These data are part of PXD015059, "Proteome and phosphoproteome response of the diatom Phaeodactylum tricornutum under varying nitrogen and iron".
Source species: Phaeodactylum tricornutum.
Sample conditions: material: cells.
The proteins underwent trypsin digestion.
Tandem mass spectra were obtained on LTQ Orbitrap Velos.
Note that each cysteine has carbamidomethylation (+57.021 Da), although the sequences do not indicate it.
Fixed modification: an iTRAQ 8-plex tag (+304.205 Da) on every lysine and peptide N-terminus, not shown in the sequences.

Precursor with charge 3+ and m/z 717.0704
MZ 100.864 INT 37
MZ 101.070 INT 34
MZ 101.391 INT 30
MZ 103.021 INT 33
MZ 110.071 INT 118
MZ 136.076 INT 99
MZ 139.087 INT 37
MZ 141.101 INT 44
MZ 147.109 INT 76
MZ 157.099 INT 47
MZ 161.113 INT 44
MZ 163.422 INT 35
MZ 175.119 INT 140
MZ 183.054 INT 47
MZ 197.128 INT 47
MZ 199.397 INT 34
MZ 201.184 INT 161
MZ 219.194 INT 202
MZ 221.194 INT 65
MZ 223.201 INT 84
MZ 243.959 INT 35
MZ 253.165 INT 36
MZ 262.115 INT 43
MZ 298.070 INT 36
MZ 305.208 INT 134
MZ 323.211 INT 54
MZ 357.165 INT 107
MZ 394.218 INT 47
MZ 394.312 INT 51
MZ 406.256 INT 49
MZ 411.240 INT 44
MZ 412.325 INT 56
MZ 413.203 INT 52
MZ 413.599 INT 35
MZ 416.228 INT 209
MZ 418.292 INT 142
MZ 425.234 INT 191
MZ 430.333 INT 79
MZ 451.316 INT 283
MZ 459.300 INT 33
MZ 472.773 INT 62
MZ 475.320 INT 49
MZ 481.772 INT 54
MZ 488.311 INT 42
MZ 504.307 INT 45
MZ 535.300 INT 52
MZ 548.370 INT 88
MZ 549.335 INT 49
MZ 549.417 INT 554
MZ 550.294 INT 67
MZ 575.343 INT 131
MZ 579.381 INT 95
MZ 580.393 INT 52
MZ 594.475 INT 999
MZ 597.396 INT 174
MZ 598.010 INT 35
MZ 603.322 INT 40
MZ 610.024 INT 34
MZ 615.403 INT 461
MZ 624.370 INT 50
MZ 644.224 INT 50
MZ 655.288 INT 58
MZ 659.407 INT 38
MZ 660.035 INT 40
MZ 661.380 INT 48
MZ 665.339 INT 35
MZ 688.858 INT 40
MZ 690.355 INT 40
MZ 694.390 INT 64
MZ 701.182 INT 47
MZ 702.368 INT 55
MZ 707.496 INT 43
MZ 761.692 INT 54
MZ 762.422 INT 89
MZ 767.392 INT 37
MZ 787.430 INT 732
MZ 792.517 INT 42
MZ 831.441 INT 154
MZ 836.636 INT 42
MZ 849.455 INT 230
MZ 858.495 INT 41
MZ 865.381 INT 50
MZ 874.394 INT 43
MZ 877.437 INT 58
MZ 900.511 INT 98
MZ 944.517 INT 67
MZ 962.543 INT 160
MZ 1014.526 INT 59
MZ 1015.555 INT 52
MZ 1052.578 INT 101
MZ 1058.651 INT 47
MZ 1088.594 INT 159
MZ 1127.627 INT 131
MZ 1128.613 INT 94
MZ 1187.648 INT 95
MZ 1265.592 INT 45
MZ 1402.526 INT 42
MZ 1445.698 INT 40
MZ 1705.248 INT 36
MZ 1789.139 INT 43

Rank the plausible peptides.
ETINSLVSTLPSDILSR (almost certain)

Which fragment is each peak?
* 175.119 = y1
* 394.218 = y7 2+
* 406.256 = a1
* 413.203 = int(LPSD)
* 488.311 = y4
* 535.300 = b2
* 694.390 = y13 2+
* 762.422 = b4
* 787.430 = y7
* 831.441 = b5-H2O
* 849.455 = b5
* 858.495 = y16 2+
* 900.511 = y8
* 944.517 = b6-H2O
* 962.543 = b6
* 1088.594 = y10
* 1187.648 = y11

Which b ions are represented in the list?
b2, b4, b5 and b6.

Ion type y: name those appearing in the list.
y1, y4, y7, y8, y10, y11, y13 and y16.

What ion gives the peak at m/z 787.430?
m/z 787.430 is identified as y7, representing the last 7 residues (PSDILSR), charge 1+.